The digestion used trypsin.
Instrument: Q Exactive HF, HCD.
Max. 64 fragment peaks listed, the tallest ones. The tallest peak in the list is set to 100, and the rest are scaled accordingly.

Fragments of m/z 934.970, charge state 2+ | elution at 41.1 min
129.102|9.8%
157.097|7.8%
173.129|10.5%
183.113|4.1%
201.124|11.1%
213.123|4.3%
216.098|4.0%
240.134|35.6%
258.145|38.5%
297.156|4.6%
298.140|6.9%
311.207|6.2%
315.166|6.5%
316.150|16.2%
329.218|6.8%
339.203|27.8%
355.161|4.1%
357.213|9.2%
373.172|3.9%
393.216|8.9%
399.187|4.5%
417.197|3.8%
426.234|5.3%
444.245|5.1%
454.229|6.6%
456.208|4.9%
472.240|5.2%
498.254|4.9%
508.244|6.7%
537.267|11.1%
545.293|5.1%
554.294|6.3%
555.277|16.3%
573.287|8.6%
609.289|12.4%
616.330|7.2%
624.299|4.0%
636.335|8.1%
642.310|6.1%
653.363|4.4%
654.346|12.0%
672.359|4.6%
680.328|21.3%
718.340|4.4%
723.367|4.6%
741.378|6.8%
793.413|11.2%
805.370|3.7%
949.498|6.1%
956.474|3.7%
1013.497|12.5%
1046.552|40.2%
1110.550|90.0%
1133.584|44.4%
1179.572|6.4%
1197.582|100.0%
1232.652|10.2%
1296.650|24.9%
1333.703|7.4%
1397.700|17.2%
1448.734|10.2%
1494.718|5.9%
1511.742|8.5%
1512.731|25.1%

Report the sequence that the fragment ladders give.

The precursor m/z of 934.970 at charge 2+ translates to a neutral mass of 1867.925 Da.

y-ion series, C-terminus onward, starting at 19.018 (water plus a proton):
y(n) 393.216: +374.198 = a gap that this step does not resolve
y(n) 508.244: +115.028 = D
y(n) 609.289: +101.045 = T
y(n) 680.328: +71.039 = A
y(n) 793.413: +113.085 = L/I
y(n) 956.474: +163.061 = Y
y(n) 1013.497: +57.023 = G
y(n) 1110.550: +97.053 = P
y(n) 1197.582: +87.032 = S
y(n) 1296.650: +99.068 = V
y(n) 1397.700: +101.050 = T
y(n) 1512.731: +115.031 = perhaps D
The gap from the last y ion to the whole peptide (MH+) is 356.20, which corresponds to a gap that this step does not resolve

With a proton (1.007) as the starting point, the b ladder from the N-terminus reads:
b(n) 157.097: +156.090 = a gap (could be R, or G + V, in either order)
b(n) 258.145: +101.048 = T
b(n) 357.213: +99.068 = V
b(n) 472.240: +115.027 = perhaps D
b(n) 573.287: +101.047 = T
b(n) 672.359: +99.072 = V

These steps get as far as [gap 156.090]TV[gap 115.027]TVSPGYLATD[gap 374.198], leaving the gaps open. Leu and Ile weigh the same, so both are written L.

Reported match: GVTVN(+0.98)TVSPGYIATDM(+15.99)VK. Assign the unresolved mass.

156.090: GV, 156.090 by calculation
115.027: N(+0.98), 115.027 by calculation
374.198: M(+15.99)VK, 374.199 by calculation
The whole peptide comes to 1867.924 Da, against 1867.925 measured.

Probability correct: 99%
Ions assigned: 129.102 [a2]; 157.097 [b2]; 173.129 [internal-VT-CO]; 183.113 [internal-VT-H2O]; 201.124 [internal-VT]; 240.134 [b3-H2O]; 258.145 [b3]; 298.140 [internal-TVN(+0.98)-H2O]; 316.150 [internal-TVN(+0.98)]; 329.218 [a4]; 339.203 [b4-H2O]; 357.213 [b4]; 393.216 [y3]; 417.197 [internal-TVN(+0.98)T]; 444.245 [a5]; 454.229 [b5-H2O]; 472.240 [b5]; 508.244 [y4]; 545.293 [a6]; 555.277 [b6-H2O]; 573.287 [b6]; 609.289 [y5]; 616.330 [y6-CH4SO]; 654.346 [b7-H2O]; 672.359 [b7]; 680.328 [y6]; 741.378 [b8-H2O]; 793.413 [y7]; 949.498 [y9-CH4SO]; 956.474 [y8]; 1013.497 [y9]; 1046.552 [y10-CH4SO]; 1110.550 [y10]; 1133.584 [y11-CH4SO]; 1179.572 [y11-H2O]; 1197.582 [y11]; 1232.652 [y12-CH4SO]; 1296.650 [y12]; 1333.703 [y13-CH4SO]; 1397.700 [y13]; 1448.734 [y14-CH4SO]; 1494.718 [y14-H2O]; 1512.731 [y14]